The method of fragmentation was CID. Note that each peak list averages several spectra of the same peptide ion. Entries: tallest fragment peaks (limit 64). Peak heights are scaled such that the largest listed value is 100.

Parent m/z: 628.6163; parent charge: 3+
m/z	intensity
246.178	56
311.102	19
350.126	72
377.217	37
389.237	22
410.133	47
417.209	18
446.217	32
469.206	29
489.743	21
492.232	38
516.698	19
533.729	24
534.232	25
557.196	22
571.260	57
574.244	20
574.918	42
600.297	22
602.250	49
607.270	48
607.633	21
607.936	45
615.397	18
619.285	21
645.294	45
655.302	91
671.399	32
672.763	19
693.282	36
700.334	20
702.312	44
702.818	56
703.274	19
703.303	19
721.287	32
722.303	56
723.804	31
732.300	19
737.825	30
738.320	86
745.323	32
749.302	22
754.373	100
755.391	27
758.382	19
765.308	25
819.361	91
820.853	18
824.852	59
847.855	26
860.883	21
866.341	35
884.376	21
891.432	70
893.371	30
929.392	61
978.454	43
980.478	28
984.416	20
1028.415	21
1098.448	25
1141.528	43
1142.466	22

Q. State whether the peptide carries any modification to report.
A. Yes, report oxidation on M2.

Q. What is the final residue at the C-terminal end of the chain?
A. K = lysine.

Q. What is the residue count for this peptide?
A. The peptide has 15 residues.

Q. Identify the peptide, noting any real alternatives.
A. {"VM(ox)YADFYSHVYDMVK": "99%"}

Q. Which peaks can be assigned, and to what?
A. 246.18 y2, 377.22 y3, 492.23 y4, 655.30 y5, 754.37 y6, 891.43 y7, 446.22 y7++, 978.45 y8, 489.74 y8++, 1141.53 y9, 571.26 y9++, 702.31 y11++, 737.83 y12++, 819.36 y13++, 884.38 y14-NH3++, 417.21 b4-CH4SO, 929.39 b8-CH4SO, 607.27 p-CH4SO+++, 350.13 internal YAD, 410.13 internal YDM, 702.82 y11++ isotope

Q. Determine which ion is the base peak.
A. That's y6 at m/z 754.373, in other words the last 6 residues (VYDMVK), charge 1+.

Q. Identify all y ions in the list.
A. y2, y3, y4, y5, y6, y7, y8, y9, y11, y12 and y13.